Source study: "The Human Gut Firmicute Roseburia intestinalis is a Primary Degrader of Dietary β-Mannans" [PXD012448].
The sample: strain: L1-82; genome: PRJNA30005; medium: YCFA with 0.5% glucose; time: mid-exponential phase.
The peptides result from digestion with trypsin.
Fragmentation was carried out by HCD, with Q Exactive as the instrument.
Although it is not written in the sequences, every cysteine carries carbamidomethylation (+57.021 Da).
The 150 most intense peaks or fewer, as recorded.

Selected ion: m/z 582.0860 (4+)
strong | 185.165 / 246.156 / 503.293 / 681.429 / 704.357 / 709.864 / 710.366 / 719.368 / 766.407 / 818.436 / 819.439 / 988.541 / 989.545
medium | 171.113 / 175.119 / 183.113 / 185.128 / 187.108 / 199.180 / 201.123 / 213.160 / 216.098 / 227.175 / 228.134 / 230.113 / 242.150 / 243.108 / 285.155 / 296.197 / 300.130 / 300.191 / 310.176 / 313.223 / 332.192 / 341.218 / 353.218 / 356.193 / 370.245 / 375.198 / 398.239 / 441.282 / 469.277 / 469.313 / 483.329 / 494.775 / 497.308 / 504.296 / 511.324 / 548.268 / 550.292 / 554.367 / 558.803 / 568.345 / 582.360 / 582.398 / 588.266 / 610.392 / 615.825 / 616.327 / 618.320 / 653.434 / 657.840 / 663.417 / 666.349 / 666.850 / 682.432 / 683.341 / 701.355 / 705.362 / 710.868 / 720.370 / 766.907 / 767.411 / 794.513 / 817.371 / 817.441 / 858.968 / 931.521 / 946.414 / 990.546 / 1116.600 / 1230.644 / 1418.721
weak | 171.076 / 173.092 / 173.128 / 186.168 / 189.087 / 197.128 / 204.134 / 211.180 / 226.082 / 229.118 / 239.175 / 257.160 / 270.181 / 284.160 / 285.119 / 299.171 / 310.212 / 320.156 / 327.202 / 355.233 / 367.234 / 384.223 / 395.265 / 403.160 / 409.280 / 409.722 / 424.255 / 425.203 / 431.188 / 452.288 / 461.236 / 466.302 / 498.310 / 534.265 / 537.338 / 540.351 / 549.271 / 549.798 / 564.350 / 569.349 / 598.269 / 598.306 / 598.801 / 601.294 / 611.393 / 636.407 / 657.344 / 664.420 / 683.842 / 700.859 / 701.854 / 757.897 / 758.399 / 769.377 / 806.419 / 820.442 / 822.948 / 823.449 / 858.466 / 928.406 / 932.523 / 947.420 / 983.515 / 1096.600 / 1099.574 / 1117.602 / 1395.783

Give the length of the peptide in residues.
23 residues long.

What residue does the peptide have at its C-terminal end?
Arginine [R].

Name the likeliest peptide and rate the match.
1. VLGGLGIAILSTNQGIVTDKEAR [99%]

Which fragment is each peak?
y7 818.436
y13²⁺ 709.864
y9 988.541
a2 185.165
y6 719.368
y13²⁺ isotope 710.366
y2 246.156
y14²⁺ 766.407
y4 503.293
b8 681.429
y7 isotope 819.439
y9 isotope 989.545
b6 497.308
y14²⁺ isotope 766.907
b2 213.160
y11²⁺ 615.825
GGLG internal 285.155
y12²⁺ 666.349
y8 931.521
y13²⁺ 2nd isotope 710.868
IL-CO internal 199.180
y1 175.119
b8-H2O 663.417
QGIV internal 398.239
LGG internal 228.134
b7 610.392
y6 isotope 720.370
y12²⁺ isotope 666.850
NQ internal 243.108
LS internal 201.123
y10 1116.600
y5 618.320
GIA internal 242.150
y10-NH3²⁺ 550.292
LGGL internal 341.218
y6-H2O 701.355
a6 469.313
LG internal 171.113
IA internal 185.128
a8 653.434
b8 isotope 682.432
IL internal 227.175
y11²⁺ isotope 616.327
LS-H2O internal 183.113
y10²⁺ 558.803
y14²⁺ 2nd isotope 767.411
y3 375.198
y11 1230.644
y9 2nd isotope 990.546
y9²⁺ 494.775
b9 794.513
y4 isotope 504.296
a7 582.398
NQG internal 300.130
y12-NH3²⁺ 657.840
TN internal 216.098
y13 1418.721
y16²⁺ isotope 858.968
y8 isotope 932.523
QGI internal 299.171
y10 isotope 1117.602
y10-NH3 1099.574
y14-NH3²⁺ 757.897
y16²⁺ 858.466
b4 327.202
ST internal 189.087
y15²⁺ 822.948
y7 2nd isotope 820.442
y10-H2O²⁺ 549.798
y14-NH3²⁺ isotope 758.399
LS-CO internal 173.128
y12-H2O²⁺ 657.344
LGIA internal 355.233
ST-H2O internal 171.076
b6 isotope 498.310
a2 isotope 186.168
y7²⁺ 409.722
b8-H2O isotope 664.420
y15²⁺ isotope 823.449
STNQ internal 431.188
y13-H2O²⁺ 700.859
b3 270.181
b7 isotope 611.393
y5-NH3 601.294

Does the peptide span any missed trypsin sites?
Yes: after K20 (1 in all).